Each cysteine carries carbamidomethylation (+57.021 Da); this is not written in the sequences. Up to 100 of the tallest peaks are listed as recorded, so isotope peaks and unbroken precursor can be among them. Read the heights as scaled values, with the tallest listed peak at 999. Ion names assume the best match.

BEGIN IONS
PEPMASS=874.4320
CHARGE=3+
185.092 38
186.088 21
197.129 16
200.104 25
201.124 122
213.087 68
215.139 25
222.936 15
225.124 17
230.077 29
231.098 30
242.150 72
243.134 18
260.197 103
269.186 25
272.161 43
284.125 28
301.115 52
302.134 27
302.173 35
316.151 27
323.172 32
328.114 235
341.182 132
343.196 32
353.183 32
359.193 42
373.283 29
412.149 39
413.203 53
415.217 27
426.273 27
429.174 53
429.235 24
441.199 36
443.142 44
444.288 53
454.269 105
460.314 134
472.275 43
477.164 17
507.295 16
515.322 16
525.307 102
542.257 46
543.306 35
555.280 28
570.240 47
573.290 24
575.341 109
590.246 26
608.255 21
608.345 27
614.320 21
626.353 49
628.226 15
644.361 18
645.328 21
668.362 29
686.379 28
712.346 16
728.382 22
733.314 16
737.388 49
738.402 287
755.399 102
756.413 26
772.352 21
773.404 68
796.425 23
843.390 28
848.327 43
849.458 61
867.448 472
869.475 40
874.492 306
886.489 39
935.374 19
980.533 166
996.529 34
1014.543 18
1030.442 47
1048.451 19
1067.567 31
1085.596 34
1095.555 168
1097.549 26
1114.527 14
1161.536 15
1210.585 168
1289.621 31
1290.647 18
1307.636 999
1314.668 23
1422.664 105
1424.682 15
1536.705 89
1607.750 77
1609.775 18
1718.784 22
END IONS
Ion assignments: y2+ 260.197, y3+ 373.283, y4+ 460.314, y5+ 575.341, y6+ 738.402, y7+ 867.448, y8+ 980.533, y9+ 1095.555, y10+ 1210.585, y11+ 1307.636, y12+ 1422.664, y13+ 1536.705, y14+ 1607.750, b2+ 201.124, b3+ 302.173, b4+ 359.193, b5+ 472.275, b7+ 644.361, b8+ 773.404, b9+ 886.489, b10+ 1014.543, b11+ 1085.596, b13+ 1314.668, y11-H2O+ 1289.621, y15-NH3+ 1718.784, b4-H2O+ 341.182, b5-H2O+ 454.269, b6-H2O+ 525.307, b7-H2O+ 626.353, b8-H2O+ 755.399, b10-H2O+ 996.529, b11-H2O+ 1067.567, internal DP-CO 185.092, internal AN 186.088, internal LT-H2O 197.129, internal QA 200.104, internal DP 213.087, internal LT 215.139, internal EL-H2O 225.124, internal ND 230.077, internal TE 231.098, internal LQ 242.150, internal EL 243.134, internal LTG 272.161, internal ATE-H2O 284.125, internal AND 301.115, internal ATE 302.134, internal DSI 316.151, internal DPD 328.114, internal TGLA 343.196, internal LATE 415.217, internal QAND 429.174, internal DSII 429.235, internal PDDI 441.199, internal DPDD 443.142, internal PDDIE 570.240
Candidate peptides: {"SLTGLATELQANDPDDIEYDSIIK": "very high, 99%"}
Molecular formula: C113H181N27O44; Bonds covered: 20 of 23; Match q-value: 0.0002; Order taken from the database: S1-L2, A6-T7, I23-K24

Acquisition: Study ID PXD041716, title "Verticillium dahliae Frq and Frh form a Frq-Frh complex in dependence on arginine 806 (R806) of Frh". Organism: Verticillium dahliae JR2. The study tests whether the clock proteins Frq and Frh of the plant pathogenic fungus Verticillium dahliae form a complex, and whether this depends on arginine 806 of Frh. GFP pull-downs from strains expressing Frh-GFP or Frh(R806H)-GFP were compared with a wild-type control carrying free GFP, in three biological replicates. Conditions of this sample: strain: JR2; material: mycelium; medium: simulated xylem medium; time: 2 days; extract: GFP pull-down eluate. Enzyme: trypsin. Mass spectrometer: Q Exactive HF. These are deconvoluted peaks, so an ion of higher charge, the precursor included, can appear at its 1+ m/z.